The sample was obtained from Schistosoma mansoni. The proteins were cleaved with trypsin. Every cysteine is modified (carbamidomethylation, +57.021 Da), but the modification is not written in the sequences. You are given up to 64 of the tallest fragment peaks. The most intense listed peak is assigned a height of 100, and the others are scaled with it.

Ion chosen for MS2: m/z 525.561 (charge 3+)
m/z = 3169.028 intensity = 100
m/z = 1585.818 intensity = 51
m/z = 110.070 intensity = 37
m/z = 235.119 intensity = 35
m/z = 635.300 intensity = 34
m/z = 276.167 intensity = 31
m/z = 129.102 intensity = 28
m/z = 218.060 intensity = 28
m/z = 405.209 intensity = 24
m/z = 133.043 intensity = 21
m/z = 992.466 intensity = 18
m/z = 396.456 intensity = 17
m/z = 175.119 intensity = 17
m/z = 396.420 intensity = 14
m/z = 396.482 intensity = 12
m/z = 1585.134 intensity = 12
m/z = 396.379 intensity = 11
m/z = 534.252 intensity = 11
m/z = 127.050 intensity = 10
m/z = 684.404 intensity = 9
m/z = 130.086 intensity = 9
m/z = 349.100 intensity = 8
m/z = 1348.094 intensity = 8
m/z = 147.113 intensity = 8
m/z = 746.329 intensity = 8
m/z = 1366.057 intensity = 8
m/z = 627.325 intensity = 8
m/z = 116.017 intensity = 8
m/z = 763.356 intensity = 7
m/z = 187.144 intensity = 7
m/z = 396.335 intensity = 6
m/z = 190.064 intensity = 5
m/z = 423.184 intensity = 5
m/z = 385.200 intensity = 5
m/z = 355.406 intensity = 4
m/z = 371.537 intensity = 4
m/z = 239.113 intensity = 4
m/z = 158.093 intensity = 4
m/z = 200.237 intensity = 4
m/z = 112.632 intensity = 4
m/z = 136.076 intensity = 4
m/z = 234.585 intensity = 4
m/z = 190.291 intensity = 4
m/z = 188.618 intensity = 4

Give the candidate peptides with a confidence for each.
CGMPHTQQTEETR
Certainty: 0.99

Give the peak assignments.
175.119 = y1; 276.167 = y2; 405.209 = y3; 534.252 = y4; 635.300 = y5; 763.356 = y6; 992.466 = y8; 218.060 = b2; 349.100 = b3; 158.093 = y1-NH3; 746.329 = y6-NH3; 133.043 = a1; 190.064 = a2; 423.184 = int GMPH; 110.070 = immonium H

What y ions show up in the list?
y1, y2, y3, y4, y5, y6 and y8.

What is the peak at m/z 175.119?
m/z 175.119, ion y1, the last residue (R), charge 1+.

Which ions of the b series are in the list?
b2 and b3.